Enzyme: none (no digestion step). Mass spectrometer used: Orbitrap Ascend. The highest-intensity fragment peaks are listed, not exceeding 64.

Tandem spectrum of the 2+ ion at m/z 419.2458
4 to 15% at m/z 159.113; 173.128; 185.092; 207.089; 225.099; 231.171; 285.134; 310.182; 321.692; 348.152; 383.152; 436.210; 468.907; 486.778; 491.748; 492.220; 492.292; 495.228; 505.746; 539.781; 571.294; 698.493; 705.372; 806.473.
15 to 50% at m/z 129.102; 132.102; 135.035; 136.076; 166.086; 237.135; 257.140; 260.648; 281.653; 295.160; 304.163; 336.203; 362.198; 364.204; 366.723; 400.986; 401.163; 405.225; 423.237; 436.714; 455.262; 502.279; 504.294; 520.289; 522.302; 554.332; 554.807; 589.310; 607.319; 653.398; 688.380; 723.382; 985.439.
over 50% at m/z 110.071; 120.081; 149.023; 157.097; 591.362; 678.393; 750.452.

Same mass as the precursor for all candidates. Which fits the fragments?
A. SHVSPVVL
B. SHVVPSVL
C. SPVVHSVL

Answer C: SPVVHSVL.

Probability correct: 0.99
Fragment assignments:
y1: 132.102
y2: 231.171
y4: 455.262
y5: 554.332
y6: 653.398
y7: 750.452
b2: 185.092
b5: 520.289
b5(2+): 260.648
b6: 607.319
b6(2+): 304.163
y7-H2O(2+): 366.723
b5-H2O: 502.279
b6-H2O: 589.310
b6-H2O(2+): 295.160
b7-H2O: 688.380
a2: 157.097
a5: 492.292
internal-VVH: 336.203
internal-VVHS: 423.237
immonium H: 110.071